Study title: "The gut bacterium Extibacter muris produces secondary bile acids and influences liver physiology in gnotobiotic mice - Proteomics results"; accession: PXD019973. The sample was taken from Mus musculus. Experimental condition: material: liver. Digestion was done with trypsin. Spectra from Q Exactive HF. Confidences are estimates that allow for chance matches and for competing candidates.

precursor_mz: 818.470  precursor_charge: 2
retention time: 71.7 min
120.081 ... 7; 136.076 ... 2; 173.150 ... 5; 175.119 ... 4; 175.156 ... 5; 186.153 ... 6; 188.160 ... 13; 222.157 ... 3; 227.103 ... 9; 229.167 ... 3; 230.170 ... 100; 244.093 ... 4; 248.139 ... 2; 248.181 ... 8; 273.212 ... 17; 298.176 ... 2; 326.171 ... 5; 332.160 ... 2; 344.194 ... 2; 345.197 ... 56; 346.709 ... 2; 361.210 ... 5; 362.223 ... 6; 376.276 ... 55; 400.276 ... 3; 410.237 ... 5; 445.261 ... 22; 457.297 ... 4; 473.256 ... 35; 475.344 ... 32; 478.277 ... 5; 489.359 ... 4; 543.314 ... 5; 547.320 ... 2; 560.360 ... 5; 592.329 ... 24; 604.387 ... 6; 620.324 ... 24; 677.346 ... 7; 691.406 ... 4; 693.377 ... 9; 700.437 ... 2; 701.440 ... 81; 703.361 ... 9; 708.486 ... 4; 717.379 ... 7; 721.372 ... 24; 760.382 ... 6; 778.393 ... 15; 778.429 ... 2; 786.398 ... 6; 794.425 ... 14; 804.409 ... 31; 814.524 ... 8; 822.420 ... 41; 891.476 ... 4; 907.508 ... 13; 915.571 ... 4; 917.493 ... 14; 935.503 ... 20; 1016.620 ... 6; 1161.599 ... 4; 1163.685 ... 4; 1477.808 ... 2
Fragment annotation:
* 376.276 = y1
* 475.344 = y2
* 604.387 = y3
* 701.440 = y4
* 814.524 = y5
* 915.571 = y6
* 1016.620 = y7
* 1163.685 = y8
* 345.197 = b1
* 473.256 = b2
* 620.324 = b3
* 721.372 = b4
* 822.420 = b5
* 935.503 = b6
* 1161.599 = b8
* 703.361 = b4-H2O
* 804.409 = b5-H2O
* 917.493 = b6-H2O
* 445.261 = a2
* 592.329 = a3
* 693.377 = a4
* 794.425 = a5
* 907.508 = a6
* 227.103 = int PE
* 326.171 = int PEV
* 120.081 = imm(F)
* 230.170 = cleaved tag
Candidates, best first:
1) [TMT6plex]-DQFTTLPEVK[TMT6plex] (very strong, 99%)
Modified residues: a TMT 6/10/11-plex tag on the N-terminus and a TMT 6/10/11-plex tag on K10
Calculated monoisotopic mass: 1634.9285 Da
Explained intensity: 78%
Bond coverage: 9 of 9
Species: Mus musculus
Precursor neutral mass: 1634.925 Da